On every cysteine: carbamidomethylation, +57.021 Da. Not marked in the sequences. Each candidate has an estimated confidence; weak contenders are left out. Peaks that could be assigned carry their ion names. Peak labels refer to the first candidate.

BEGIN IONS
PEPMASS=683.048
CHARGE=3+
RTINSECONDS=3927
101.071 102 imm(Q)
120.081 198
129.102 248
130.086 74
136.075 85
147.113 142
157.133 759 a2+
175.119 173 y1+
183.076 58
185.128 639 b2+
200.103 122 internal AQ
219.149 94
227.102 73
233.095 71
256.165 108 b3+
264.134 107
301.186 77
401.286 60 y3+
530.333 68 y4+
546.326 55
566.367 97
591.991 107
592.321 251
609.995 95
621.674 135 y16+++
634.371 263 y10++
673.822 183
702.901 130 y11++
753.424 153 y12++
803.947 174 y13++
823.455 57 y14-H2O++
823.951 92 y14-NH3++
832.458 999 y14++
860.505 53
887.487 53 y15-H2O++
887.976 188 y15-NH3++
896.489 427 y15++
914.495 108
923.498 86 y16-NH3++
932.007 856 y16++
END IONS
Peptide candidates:
- ALAQGTTHPLRELEELLR, probability 0.99
Modified residues: none; Monoisotopic mass: 2046.1222 Da; Share of listed intensity explained: 72%; Backbone bonds with an ion: 10 of 17; Neutral mass: 2046.122 Da; Order not fixed by the main ion series: A1-L2, P9-E14

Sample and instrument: The sample was sourced from Homo sapiens. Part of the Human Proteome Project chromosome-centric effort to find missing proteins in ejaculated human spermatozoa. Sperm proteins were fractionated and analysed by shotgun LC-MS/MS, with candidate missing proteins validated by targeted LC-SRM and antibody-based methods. Recorded for this sample: material: ejaculated spermatozoa. Enzyme: trypsin. Ions fragmented via HCD.